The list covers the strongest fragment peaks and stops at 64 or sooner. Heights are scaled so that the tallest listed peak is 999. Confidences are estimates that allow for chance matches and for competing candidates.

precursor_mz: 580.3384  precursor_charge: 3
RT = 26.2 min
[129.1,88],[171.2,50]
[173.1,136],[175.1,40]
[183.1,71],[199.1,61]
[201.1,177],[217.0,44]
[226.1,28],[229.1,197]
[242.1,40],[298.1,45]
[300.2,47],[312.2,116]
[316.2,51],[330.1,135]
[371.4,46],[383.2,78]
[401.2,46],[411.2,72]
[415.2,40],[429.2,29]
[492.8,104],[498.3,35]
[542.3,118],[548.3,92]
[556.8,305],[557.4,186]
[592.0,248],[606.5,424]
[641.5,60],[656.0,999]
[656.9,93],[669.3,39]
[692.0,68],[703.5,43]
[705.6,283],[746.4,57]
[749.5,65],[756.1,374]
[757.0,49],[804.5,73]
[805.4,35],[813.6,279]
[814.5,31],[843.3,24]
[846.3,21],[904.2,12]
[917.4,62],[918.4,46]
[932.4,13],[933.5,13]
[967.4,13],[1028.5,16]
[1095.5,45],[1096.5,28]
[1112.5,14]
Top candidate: LDTVVVPTNRPMIRK
Reliability: near certain, 99%
Runners-up: none
Modified residues: none
Molecular formula: C76H135N23O21S
Precursor mass error: +0.6 ppm
Share of listed intensity explained: 58%
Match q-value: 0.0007
Measured neutral mass: 1737.993 Da
Identified fragments: 129.1 [y1-H2O]; 201.1 [a2]; 229.1 [b2]; 312.2 [b3-H2O]; 330.1 [b3]; 411.2 [b4-H2O]; 429.2 [b4]; 556.8 [y9^2+]; 606.5 [y10^2+]; 656.0 [y11^2+]; 705.6 [y12^2+]; 756.1 [y13^2+]; 813.6 [y14^2+]; 1112.5 [y9]

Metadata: The enzyme used for digestion was trypsin. MS instrument: Orbitrap Fusion | fragmentation: HCD. Expect fragment mass errors of up to 0.5 m/z.